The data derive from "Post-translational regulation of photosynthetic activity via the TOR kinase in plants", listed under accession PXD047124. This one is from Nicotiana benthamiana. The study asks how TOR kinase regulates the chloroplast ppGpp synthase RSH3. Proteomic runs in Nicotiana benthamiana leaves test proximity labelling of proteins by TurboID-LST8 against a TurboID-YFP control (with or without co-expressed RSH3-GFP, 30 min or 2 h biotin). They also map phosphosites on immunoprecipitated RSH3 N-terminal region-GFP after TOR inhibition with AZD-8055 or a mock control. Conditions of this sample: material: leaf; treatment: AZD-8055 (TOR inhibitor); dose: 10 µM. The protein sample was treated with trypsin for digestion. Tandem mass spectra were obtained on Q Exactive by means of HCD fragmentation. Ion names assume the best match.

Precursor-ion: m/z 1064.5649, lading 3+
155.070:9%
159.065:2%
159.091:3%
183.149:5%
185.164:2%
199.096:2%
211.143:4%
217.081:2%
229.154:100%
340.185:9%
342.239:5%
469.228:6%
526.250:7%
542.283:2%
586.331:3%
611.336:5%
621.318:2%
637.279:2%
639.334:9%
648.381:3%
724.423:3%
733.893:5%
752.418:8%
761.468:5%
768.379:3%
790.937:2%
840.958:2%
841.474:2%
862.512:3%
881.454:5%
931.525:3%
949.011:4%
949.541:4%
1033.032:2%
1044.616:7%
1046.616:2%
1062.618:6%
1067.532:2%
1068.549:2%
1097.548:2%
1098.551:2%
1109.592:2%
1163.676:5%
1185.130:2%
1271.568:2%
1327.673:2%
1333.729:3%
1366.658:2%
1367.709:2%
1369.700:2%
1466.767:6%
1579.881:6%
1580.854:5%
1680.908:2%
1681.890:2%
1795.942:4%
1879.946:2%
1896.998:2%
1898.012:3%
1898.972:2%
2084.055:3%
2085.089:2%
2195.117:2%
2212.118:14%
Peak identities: 229.154 y2; 342.239 y3; 1109.592 y10; 648.381 b6; 761.468 b7; 862.512 b8; 949.541 b9; 1062.618 b10; 1163.676 b11; 1466.767 b14; 733.893 b14 2+; 1579.881 b15; 1680.908 b16; 840.958 b16 2+; 1795.942 b17; 1896.998 b18; 949.011 b18 2+; 2212.118 b20; 211.143 y2-H2O; 752.418 y7-H2O; 931.525 b9-H2O; 1044.616 b10-H2O; 1333.729 b13-H2O; 1879.946 b18-NH3; 1033.032 b19-H2O 2+; 2195.117 b20-NH3; 1097.548 b20-H2O 2+; 185.164 a2; 217.081 internal TD; 340.185 internal EPL; 469.228 internal EPLE; 526.250 internal PLEEG; 639.334 internal PLEEGL; 159.091 imm W; 1898.012 b18 iso1
Sequences that fit:
1) IVGLHQITSITSTDITDTWEPLEEGLLPL (almost certain)
Modified residues: none
Elemental formula: C144H231N33O48
Monoisotopic mass: 3190.6649 Da
Precursor mass error: +2.5 ppm
Backbone bonds with an ion: 15 of 28
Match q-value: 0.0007
Precursor neutral mass: 3190.673 Da
Order not fixed by the main ion series: I1-Q6, S12-D14, P21-L26, P28-L29